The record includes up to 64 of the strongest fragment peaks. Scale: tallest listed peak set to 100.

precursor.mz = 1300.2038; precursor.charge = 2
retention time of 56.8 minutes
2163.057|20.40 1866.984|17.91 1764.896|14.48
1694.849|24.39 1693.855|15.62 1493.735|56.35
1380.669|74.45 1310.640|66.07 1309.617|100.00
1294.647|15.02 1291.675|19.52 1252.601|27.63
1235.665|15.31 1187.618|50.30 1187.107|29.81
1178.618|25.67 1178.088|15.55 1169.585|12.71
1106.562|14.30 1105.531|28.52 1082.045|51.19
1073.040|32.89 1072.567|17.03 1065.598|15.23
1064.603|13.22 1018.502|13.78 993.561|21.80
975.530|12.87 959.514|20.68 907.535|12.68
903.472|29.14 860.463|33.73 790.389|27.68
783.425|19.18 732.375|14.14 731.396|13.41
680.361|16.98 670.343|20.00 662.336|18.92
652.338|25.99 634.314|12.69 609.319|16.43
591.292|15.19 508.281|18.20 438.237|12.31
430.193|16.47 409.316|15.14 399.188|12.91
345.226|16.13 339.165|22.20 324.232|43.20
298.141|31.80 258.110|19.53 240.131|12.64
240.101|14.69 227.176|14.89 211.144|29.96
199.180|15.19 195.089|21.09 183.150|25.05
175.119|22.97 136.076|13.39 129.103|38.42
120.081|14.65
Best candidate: LLPLPEATASLLAGFSDLGAAMDAVR 0.99
Modifications: none; Chemical formula: C116H191N29O36S; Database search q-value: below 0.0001; Protein: Glycolate oxidase, subunit GlcD, putative (DVU_0827, Q72DV2); Precursor neutral mass: 2598.393 Da; Order not shown by the fragments: P5-T8, G19-A20, M22-D23, A24-V25
Matched peaks: 120.081 = imm F; 175.119 = y(1); 183.150 = int LP-CO; 199.180 = a(2); 211.144 = int LP; 227.176 = b(2); 298.141 = int PEA; 324.232 = b(3); 345.226 = y(3); 399.188 = int PEAT; 591.292 = y(5); 662.336 = y(6); 790.389 = y(8); 903.472 = y(9); 993.561 = b(10); 1018.502 = y(10); 1073.040 = y(22)-H2O(2+); 1082.045 = y(22)(2+); 1105.531 = y(11); 1178.088 = y(24)-H2O(2+); 1187.107 = y(24)(2+); 1187.618 = y(24)(2+)+i; 1252.601 = y(12); 1291.675 = p-NH3(2+); 1309.617 = y(13); 1380.669 = y(14); 1493.735 = y(15); 1693.855 = y(17); 1694.849 = y(17)+i; 1764.896 = y(18); 2163.057 = y(22)

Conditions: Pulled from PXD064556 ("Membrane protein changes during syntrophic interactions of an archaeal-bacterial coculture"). The study's record names Nitratidesulfovibrio vulgaris str. Hildenborough and Methanococcus maripaludis S2. Recorded for this sample: material: whole cells; medium: CCMA medium, anaerobic, 37 °C; time: stationary phase. Proteolysis: trypsin. Fragmentation was carried out by HCD, with Orbitrap Exploris 480 as the instrument.